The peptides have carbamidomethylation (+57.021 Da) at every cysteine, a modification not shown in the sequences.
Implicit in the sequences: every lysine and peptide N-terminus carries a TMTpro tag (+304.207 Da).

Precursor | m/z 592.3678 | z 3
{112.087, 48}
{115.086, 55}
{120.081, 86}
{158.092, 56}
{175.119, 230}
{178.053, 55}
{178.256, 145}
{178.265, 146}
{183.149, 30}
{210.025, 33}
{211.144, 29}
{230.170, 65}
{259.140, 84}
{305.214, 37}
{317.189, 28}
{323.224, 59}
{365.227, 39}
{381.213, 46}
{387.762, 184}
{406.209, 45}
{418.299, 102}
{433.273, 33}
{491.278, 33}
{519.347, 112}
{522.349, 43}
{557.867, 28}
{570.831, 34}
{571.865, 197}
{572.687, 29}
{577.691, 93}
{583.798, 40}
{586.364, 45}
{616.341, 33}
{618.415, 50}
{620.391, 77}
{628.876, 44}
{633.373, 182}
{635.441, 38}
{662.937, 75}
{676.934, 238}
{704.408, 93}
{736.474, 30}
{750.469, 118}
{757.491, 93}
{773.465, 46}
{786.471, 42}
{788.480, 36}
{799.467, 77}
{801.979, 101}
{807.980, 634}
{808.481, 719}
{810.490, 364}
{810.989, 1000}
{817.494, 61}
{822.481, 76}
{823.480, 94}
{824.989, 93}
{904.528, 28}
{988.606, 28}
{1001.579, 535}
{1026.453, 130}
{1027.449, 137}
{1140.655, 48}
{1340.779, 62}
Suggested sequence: LTVRPSLAPLFTR
Confidence: confident
PTMs: only the fixed ones
Molecular formula: C76[13C]7H140N20[15N]2O20
Precursor mass error: +1.5 ppm
Matched intensity: 38%
Bond coverage: 12 of 12
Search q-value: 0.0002
Organism: Mus musculus
Precursor neutral mass: 1774.082 Da
Peak labels: 112.09 imm. R-NH3 | 120.08 imm. F | 158.09 y1-NH3 | 175.12 y1 | 259.14 y2-NH3 | 305.21 cleaved tag | 317.19 y5^2 | 387.76 b4^2 | 406.21 y3-NH3 | 418.30 b1 | 519.35 b2 | 570.83 y10-NH3^2 | 571.87 b8^2 | 586.36 parent-H2O^3 | 616.34 y5-NH3 | 618.42 b3 | 620.39 b9^2 | 628.88 y11^2 | 633.37 y5 | 676.93 b10^2 | 704.41 y6 | 750.47 b11^2 | 757.49 b4-NH3 | 817.49 y7 | 904.53 y8 | 1001.58 y9 | 1140.66 y10-NH3 | 1340.78 y12-NH3

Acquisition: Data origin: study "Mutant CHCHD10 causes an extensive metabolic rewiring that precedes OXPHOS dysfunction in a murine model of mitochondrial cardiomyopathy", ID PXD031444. Organism: Mus musculus. Sample details: material: heart. The proteins had been digested by trypsin. Mass spectrometer Orbitrap Fusion Lumos, fragmentation HCD.